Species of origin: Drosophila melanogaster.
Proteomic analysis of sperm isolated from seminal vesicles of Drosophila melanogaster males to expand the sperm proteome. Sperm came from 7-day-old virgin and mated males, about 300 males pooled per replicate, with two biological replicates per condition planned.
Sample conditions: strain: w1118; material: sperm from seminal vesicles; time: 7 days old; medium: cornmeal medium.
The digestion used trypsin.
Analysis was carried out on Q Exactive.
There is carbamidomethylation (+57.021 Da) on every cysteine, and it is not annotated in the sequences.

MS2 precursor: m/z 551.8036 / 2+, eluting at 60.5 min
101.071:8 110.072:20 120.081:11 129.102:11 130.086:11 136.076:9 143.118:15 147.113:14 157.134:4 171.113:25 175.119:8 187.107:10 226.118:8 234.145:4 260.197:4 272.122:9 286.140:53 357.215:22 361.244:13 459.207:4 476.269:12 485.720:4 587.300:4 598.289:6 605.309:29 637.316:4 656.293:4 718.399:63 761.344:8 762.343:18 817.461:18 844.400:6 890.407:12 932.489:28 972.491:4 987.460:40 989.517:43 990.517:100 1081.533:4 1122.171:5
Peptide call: IGDVIEDTLK, 99%
Modified residues: none
Elemental formula: C48H83N11O18
Calculated mass: 1101.5918 Da
Precursor mass error: +0.8 ppm
Cleavages seen: 9 of 9
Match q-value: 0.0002
Source protein: GH16267p (Dmel\CG17349, Q9VIX9)
Protein's organism: Drosophila melanogaster
Order not fixed by the main ion series: none
Marked peaks:
ion	m/z
y_1-H2O	129.102
y_1-NH3	130.086
a_2	143.118
y_1	147.113
b_2	171.113
y_2	260.197
internal GDV	272.122
b_3	286.140
y_3	361.244
internal IEDT	459.207
y_4	476.269
y_5-H2O	587.300
y_5	605.309
y_6	718.399
y_7	817.461
y_8	932.489
y_9-NH3	972.491
y_9	989.517